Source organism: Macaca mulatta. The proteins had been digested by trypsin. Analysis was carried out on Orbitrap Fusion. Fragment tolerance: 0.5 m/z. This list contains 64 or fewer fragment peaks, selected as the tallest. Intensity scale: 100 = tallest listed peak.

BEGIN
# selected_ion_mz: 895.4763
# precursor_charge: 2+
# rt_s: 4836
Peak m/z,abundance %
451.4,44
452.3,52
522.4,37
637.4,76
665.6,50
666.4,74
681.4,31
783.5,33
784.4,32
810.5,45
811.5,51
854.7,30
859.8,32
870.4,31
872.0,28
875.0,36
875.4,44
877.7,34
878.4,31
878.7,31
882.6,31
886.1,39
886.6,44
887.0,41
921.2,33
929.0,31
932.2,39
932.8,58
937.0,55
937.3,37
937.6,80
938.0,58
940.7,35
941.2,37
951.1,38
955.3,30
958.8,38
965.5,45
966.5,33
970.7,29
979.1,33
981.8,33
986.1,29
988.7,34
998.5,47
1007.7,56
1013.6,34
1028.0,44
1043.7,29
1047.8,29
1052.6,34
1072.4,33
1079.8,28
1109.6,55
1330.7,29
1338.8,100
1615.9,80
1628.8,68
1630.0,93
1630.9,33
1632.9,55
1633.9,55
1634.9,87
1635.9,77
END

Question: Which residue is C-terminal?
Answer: Arginine (R)

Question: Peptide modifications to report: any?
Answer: Yes. To report: a TMTpro tag on the N-terminus.

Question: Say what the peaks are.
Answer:
878.4 y8
965.5 y9
1052.6 y10
1109.6 y11
1338.8 y13
452.3 b1
681.4 b3
1330.7 b10
1615.9 b13
886.6 prec-H2O(2+)
966.5 y9 isotope

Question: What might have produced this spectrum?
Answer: (+304.21)-FTQGSSLSFAAVDR
Chance of being right: 99%

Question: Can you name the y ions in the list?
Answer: y8, y9, y10, y11 and y13.